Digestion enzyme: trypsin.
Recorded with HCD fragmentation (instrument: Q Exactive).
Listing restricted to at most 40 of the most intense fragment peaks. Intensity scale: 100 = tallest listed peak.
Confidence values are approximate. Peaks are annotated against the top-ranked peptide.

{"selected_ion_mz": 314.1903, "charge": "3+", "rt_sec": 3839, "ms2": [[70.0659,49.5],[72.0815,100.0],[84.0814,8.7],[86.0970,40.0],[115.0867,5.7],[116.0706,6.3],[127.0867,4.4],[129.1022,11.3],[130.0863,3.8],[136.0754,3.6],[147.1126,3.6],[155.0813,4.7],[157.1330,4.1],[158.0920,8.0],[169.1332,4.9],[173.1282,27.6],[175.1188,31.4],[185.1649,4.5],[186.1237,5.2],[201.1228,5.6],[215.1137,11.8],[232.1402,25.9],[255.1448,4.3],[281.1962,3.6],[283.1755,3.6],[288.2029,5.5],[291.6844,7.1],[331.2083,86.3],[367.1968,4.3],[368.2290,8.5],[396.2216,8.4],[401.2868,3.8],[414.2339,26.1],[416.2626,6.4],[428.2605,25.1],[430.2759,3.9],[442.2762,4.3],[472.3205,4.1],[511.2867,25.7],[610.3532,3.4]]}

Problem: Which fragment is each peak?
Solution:
y1: 175.12
y2: 232.14
y3: 331.21
y4: 430.28
b2: 186.12
b4: 414.23
b5: 511.29
b6: 610.35
y1-NH3: 158.09
y2-NH3: 215.11
b3-H2O: 281.20
b4-H2O: 396.22
Imm-P: 70.07
Imm-V: 72.08
Imm-K-NH3: 84.08
Imm-L/I: 86.10

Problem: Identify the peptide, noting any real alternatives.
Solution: GKLDPVVGR, 0.99